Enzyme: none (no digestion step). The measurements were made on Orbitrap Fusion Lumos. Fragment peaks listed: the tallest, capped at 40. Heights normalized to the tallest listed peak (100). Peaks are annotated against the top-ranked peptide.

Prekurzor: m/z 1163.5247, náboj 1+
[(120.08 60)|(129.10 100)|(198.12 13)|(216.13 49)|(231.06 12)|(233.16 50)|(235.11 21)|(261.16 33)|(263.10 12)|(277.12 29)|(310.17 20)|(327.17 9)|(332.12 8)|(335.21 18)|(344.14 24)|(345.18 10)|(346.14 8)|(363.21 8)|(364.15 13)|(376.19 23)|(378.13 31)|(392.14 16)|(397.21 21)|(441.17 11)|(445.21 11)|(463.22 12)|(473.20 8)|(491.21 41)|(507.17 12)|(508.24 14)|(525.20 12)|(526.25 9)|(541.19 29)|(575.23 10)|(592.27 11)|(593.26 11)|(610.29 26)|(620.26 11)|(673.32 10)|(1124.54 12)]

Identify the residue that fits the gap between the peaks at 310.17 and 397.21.
Taking the difference yields 87.04, in agreement with serine (S), residue mass 87.03.

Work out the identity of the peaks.
y2 +KY = 310.17; y3 +S = 397.21; y4 +E = 526.25; y5 +F = 673.32; b2 +FL = 261.16; b3 +D = 376.19; b4 +D = 491.21; y4-H2O = 508.24; b4-H2O = 473.20; a2 = 233.16; a4 = 463.22; internal-ESK-H2O = 327.17; internal-LDD = 344.14; internal-ESK = 345.18; internal-FES-H2O = 346.14; internal-FES = 364.15; internal-DDF = 378.13; internal-DFE = 392.14; internal-DDFE = 507.17; Imm-F = 120.08

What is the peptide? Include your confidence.
FLDDFESKY
Match confidence: 99%

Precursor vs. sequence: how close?
m/z (calc) = 1163.5255; error = -0.7 ppm.